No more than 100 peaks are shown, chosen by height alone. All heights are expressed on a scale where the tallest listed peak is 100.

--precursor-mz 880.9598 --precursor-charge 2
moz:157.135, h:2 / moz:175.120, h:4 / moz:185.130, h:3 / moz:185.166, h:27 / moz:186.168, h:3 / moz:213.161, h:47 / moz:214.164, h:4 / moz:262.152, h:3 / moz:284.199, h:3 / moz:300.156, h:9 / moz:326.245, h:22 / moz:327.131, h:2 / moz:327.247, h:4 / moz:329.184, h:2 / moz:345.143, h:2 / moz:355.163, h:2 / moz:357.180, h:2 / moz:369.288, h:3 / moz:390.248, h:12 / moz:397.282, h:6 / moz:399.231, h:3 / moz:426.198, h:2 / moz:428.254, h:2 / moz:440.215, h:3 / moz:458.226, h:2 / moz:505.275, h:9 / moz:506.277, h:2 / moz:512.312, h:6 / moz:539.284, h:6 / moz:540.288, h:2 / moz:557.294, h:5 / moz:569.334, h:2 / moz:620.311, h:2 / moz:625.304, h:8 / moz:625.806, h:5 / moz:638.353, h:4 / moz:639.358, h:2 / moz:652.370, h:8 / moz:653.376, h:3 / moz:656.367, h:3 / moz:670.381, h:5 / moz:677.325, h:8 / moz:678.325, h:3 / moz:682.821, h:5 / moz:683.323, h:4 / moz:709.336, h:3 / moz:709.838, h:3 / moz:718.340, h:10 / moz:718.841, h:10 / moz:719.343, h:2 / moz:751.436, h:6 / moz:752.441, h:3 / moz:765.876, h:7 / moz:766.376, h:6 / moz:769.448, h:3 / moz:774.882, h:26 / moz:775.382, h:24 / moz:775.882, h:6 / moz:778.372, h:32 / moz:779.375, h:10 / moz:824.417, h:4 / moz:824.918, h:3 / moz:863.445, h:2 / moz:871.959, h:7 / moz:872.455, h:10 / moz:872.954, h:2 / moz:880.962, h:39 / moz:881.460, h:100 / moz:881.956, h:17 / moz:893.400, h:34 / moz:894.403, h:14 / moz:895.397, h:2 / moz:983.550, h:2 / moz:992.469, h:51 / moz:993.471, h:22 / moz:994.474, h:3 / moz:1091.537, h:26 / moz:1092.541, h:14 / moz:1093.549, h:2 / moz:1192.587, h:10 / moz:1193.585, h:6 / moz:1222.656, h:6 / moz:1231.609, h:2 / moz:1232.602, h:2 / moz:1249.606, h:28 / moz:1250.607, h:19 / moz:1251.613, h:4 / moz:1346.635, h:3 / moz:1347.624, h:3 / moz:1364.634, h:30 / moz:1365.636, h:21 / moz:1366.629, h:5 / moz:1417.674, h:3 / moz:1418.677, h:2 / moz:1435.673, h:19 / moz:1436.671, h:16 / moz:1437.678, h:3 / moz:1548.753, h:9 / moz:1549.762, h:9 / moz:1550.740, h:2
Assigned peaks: y9 992.469, b2 213.161, prec(2+) 880.962, y8 893.400, y7 778.372, y13 1364.634, y12 1249.606, a2 185.166, y15(2+) 774.882, y10 1091.537, y15(2+) M+1 775.382, y9 M+1 993.471, b3 326.245, y13 M+1 1365.636, y14 1435.673, y12 M+1 1250.607, y14 M+1 1436.671, y10 M+1 1092.541, y8 M+1 894.403, y3 390.248, prec-18(2+) M+1 872.455, y14(2+) 718.340, y11 1192.587, y7 M+1 779.375, y14(2+) M+1 718.841, y4 505.275, y15 M+1 1549.762, LAD internal 300.156, y15 1548.753, y6 677.325, b7-18 652.370, y12(2+) 625.304, prec-18(2+) 871.959, y15-18(2+) 765.876, b5 512.312, y11 M+1 1193.585, b8-18 751.436, b4 397.282, y15-18(2+) M+1 766.376, y15(2+) M+2 775.882, y12(2+) M+1 625.806, y13(2+) 682.821, b7 670.381, y13 M+2 1366.629, y1 175.120, y13(2+) M+1 683.323, b2 M+1 214.164, y16(2+) 824.417, b3 M+1 327.247, y12 M+2 1251.613, y16(2+) M+1 824.918, b8 769.448, y6 M+1 678.325, y14 M+2 1437.678, y2 262.152, VLA internal 284.199, y9 M+2 994.474, b8-18 M+1 752.441, y13-18 1346.635, b7-18 M+1 653.376, y14-18(2+) M+1 709.838, LA internal 185.130, a2 M+1 186.168, y14-18(2+) 709.336, a4 369.288, y14-18 1417.674, prec-18(2+) M+2 872.954, y4 M+1 506.277, y10 M+2 1093.549, b10 983.550, y14-18 M+1 1418.677, y14(2+) M+2 719.343, LA-28 internal 157.135, b6 569.334, LADG internal 357.180, ADGT internal 345.143
Proposed sequence: LVLADGTVVDTGDDKSR
Estimated confidence: confident
Next best: none close
PTMs: none | Formula: C73H125N21O29 | Bonds covered: 15 of 16 | Taxon: Nitratidesulfovibrio vulgaris | Observed mass: 1759.905 Da | Stretches of unproven order: G12-D13

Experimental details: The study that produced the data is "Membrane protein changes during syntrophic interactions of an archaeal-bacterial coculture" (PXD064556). Species listed for the study: Nitratidesulfovibrio vulgaris str. Hildenborough and Methanococcus maripaludis S2. Conditions of this sample: material: whole cells; medium: CCMA medium, anaerobic, 37 °C; time: stationary phase. Peptides were generated by digestion with trypsin. Fragmentation was carried out by HCD, with Orbitrap Exploris 480 as the instrument.